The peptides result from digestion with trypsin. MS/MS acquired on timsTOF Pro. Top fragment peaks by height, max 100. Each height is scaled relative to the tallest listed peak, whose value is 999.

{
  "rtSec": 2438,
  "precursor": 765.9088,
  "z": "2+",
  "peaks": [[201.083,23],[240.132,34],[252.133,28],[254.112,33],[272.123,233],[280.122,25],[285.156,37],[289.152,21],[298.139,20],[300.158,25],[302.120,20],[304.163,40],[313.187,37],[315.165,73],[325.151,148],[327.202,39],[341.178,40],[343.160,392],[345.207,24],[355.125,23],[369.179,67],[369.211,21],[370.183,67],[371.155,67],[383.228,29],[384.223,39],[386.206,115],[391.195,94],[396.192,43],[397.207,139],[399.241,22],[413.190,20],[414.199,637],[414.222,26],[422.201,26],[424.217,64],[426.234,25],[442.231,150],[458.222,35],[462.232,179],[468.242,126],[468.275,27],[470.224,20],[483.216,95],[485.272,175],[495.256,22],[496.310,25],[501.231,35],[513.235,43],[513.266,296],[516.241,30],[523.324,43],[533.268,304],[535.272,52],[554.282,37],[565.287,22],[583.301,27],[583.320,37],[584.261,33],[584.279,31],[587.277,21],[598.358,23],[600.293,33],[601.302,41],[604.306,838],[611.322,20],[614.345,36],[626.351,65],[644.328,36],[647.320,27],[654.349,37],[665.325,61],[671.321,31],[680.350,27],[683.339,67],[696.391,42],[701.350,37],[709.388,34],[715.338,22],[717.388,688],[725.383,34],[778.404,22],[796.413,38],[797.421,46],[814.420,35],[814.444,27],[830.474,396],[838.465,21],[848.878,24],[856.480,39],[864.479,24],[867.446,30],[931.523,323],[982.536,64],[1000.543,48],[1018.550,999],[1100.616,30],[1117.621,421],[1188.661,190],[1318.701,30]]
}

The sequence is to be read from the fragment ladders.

Precursor m/z = 765.9088, charge = 2+, neutral mass = 1529.803 Da.

The y ladder begins at 19.018 (water plus a proton) and is read from the C-terminus:
y2 304.163: +285.145 = a gap that fits E + R, or V + W (order open)
y3 391.195: +87.032 = S
y4 462.232: +71.037 = A
y5 533.268: +71.036 = A
y6 604.306: +71.038 = A
y7 717.388: +113.082 = L/I
y8 830.474: +113.086 = L/I
y9 931.523: +101.049 = T
y10 1018.550: +87.027 = S
y11 1117.621: +99.071 = V
y12 1188.661: +71.040 = A
MH+ exceeds the last y ion by 342.15, corresponding to a stretch that the mass alone does not identify

In the b series, reading runs from the N-terminus and begins at a proton (1.007):
b ion 343.160: +342.153 = a stretch that the mass alone does not identify
b ion 414.199: +71.039 = A
b ion 513.266: +99.067 = V
b ion 600.293: +87.027 = S
b ion 701.350: +101.057 = T
b ion 814.420: +113.070 = L/I

So far the sequence reads {342.153}AVSTLLAAAS{285.145}, with masses in place of the unread parts. Any L could be I.

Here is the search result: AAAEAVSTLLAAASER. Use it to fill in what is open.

342.153 = AAAE (calculated 342.154)
285.145 = ER (calculated 285.144)
Total: 1529.805 Da calculated, 1529.803 Da from the precursor.

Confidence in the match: probable
Could also be: AAEAAVSTLLAAASER, unlikely
Fragment ions (first sequence): 304.163 = y2; 391.195 = y3; 462.232 = y4; 533.268 = y5; 604.306 = y6; 717.388 = y7; 830.474 = y8; 931.523 = y9; 1018.550 = y10; 1117.621 = y11; 1188.661 = y12; 343.160 = b4; 414.199 = b5; 513.266 = b6; 600.293 = b7; 701.350 = b8; 814.420 = b9; 516.241 = y5-NH3; 587.277 = y6-NH3; 1000.543 = y10-H2O; 325.151 = b4-H2O; 396.192 = b5-H2O; 495.256 = b6-H2O; 683.339 = b8-H2O; 796.413 = b9-H2O; 315.165 = a4; 386.206 = a5; 485.272 = a6; 254.112 = AAE-H2O internal; 272.123 = AAE internal; 300.158 = EAV internal; 327.202 = LAAA internal